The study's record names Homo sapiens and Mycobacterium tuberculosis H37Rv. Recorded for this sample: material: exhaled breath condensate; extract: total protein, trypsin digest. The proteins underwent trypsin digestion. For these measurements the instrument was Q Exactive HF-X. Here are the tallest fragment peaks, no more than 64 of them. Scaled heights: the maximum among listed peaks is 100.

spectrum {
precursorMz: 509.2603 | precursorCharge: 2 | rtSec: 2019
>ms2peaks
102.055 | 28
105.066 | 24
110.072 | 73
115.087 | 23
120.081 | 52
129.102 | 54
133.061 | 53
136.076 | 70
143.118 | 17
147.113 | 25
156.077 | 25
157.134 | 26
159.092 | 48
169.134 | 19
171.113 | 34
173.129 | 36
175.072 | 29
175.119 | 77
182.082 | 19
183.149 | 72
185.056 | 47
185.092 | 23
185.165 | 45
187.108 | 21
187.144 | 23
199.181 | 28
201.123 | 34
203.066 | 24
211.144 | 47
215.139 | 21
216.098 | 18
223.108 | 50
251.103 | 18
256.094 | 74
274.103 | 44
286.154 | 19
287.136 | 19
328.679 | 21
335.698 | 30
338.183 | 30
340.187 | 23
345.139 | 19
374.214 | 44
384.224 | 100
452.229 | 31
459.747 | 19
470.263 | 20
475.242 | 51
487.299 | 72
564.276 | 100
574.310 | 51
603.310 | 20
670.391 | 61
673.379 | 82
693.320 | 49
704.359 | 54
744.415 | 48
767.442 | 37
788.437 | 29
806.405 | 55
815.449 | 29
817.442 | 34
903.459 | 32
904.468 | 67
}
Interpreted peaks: 175.12 -> y1 | 374.21 -> y3 | 487.30 -> y4 | 673.38 -> y5 | 744.42 -> y6 | 815.45 -> y7 | 203.07 -> b2 | 274.10 -> b3 | 345.14 -> b4 | 286.15 -> y2-17 | 328.68 -> y5-17^2 | 185.06 -> b2-18 | 256.09 -> b3-18 | 175.07 -> a2 | 159.09 -> imm(W)
Candidates:
  DSAAWLAQR - 99%
Modifications: none | Cleavages seen: 6 of 8 | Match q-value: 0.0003 | Species: Mycobacterium tuberculosis | Measured neutral mass: 1016.506 Da
Probable second peptide in the scan: LPLEPEYR [z=2] - 211.14 -> b2 | 338.18 -> y2 | 564.28 -> y4 | 693.32 -> y5 | 806.41 -> y6 | 903.46 -> y7